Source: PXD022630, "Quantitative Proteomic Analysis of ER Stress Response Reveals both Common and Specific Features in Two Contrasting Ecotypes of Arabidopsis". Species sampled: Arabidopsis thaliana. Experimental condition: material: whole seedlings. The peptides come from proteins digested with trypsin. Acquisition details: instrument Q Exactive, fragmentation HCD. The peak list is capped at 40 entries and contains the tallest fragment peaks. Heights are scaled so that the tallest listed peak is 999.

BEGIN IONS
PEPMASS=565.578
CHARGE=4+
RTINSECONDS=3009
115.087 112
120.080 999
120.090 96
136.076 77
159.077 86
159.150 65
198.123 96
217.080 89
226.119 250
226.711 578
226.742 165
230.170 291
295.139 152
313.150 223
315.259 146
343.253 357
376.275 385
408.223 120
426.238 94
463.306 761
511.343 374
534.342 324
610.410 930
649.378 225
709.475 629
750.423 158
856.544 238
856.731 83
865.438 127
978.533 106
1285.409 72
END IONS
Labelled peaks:
imm F: 120.080
internal AS: 159.077
internal PQ-CO: 198.123
internal DT: 217.080
internal PQ: 226.119
intact tag: 230.170
internal PQS-H2O: 295.139
internal PQS: 313.150
a1: 315.259
b1: 343.253
y1: 376.275
internal PQSL: 426.238
y2: 463.306
b3: 511.343
y3: 534.342
b4: 610.410
y4: 649.378
b5: 709.475
y5: 750.423
b6: 856.544
y6: 865.438
y7: 978.533
Sequence: (tmt)-IPAVVFPQSLLDTDASK(tmt)
Chance of being right: 0.99
PTMs: a TMT 6/10/11-plex tag on the N-terminus and a TMT 6/10/11-plex tag on K17; Monoisotopic mass: 2258.2928 Da; Explained intensity: 84%; Bond coverage: 12 of 16; Order not fixed by the main ion series: P2-A3, P7-L10